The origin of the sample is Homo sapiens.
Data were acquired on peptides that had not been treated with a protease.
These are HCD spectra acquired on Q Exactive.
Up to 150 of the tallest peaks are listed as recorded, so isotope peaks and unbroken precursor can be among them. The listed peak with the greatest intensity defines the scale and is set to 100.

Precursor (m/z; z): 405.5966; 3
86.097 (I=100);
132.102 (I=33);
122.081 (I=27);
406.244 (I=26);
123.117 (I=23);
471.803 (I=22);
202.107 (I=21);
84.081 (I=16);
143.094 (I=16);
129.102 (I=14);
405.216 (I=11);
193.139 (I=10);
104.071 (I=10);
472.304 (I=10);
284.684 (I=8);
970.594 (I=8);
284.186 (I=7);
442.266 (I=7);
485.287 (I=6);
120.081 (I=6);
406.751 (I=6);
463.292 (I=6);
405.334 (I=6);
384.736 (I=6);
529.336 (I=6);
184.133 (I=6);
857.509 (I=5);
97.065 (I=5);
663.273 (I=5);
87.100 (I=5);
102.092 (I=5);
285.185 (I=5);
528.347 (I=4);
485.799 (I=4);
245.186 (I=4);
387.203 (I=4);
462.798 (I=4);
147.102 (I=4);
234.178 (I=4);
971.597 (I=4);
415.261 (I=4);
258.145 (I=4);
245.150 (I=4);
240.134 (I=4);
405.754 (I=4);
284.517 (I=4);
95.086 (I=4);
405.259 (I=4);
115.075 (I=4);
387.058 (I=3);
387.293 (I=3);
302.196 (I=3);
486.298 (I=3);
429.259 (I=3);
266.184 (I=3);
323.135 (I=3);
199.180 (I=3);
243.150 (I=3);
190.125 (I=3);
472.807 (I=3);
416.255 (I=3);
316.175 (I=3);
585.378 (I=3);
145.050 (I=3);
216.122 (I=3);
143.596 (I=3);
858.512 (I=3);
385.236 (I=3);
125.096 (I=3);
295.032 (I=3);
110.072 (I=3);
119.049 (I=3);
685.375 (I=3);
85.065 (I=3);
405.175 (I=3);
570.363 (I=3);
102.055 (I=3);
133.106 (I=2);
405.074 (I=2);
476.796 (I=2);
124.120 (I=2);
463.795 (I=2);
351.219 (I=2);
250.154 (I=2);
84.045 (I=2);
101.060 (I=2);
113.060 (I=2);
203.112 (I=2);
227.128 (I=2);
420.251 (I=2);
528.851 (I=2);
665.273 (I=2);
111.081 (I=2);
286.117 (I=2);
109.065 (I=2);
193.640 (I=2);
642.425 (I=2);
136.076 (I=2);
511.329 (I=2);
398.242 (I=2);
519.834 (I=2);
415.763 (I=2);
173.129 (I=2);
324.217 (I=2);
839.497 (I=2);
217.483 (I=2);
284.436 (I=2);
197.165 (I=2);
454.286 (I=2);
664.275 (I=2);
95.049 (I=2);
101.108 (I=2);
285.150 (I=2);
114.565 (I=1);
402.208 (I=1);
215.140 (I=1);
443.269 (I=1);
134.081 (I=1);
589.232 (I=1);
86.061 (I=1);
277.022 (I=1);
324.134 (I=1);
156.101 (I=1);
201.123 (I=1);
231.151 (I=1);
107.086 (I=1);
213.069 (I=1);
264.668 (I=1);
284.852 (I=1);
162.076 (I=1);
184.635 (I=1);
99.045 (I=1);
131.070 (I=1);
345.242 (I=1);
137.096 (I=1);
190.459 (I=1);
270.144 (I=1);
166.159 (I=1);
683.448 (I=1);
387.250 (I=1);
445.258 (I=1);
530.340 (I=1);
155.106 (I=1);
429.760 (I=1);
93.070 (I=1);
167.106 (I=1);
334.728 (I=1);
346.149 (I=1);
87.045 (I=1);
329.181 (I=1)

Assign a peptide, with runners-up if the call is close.
#1 KEAIKSSLIIL (secure, 99%)

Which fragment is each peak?
132.102: y1 | 245.186: y2 | 258.145: b2 | 329.181: b3 | 442.266: b4 | 570.363: b5 | 857.509: b8 | 429.259: b8^2 | 970.594: b9 | 485.799: b9^2 | 240.134: b2-H2O | 839.497: b8-H2O | 420.251: b8-H2O^2 | 476.796: b9-H2O^2 | 101.108: a1 | 84.045: E-H2O immonium | 84.081: K-NH3 immonium | 86.097: L/I immonium | 102.055: E immonium | 87.100: L/I immonium 13C | 133.106: y1 13C | 429.760: b8^2 13C | 443.269: b4 13C | 486.298: b9^2 13C | 858.512: b8 13C | 971.597: b9 13C

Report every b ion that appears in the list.
b2, b3, b4, b5, b8 and b9.